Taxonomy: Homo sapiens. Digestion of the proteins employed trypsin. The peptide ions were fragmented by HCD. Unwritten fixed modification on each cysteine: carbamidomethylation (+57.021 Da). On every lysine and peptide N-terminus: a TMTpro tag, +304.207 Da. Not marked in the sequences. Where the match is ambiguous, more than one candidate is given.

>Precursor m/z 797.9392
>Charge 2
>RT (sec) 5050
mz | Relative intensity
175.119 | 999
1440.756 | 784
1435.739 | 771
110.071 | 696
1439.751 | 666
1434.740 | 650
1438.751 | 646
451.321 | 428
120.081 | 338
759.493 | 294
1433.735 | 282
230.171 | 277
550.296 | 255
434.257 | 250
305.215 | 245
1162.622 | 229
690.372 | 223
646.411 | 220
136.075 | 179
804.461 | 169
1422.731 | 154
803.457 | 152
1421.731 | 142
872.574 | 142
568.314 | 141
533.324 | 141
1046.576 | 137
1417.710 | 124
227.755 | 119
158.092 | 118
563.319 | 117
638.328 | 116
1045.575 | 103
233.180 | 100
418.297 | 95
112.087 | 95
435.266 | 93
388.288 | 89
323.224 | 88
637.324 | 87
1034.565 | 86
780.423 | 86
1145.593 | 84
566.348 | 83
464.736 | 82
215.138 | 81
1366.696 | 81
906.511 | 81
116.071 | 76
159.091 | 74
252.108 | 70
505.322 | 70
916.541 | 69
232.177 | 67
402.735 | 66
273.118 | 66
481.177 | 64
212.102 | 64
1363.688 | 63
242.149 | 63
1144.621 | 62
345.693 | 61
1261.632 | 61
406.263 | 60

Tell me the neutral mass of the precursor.
It comes to 1593.864 Da, via (m/z − 1.00728) × 2.

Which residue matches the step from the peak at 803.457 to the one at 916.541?
The peaks are 113.084 apart, matching leucine or isoleucine (L/I) with residue mass 113.084.

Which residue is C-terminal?
R, that is, arginine.

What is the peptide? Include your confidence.
EQQLLEFLDR 0.99

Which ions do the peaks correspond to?
- 175.119: y1
- 120.081: F immonium
- 550.296: y4
- 434.257: b1
- 305.215: whole tag
- 690.372: b3
- 803.457: b4
- 158.092: y1-NH3
- 1045.575: b6
- 112.087: R-NH3 immonium
- 916.541: b5
- 273.118: y2-NH3
- 406.263: a1

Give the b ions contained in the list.
b1, b3, b4, b5 and b6.

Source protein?
Tetratricopeptide repeat protein 5 (TTC5, Q8N0Z6), residues 264 to 273.

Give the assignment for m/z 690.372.
Ion b3 is the peak at m/z 690.372: the first 3 residues (EQQ), charge 1+.

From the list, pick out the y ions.
y1 and y4.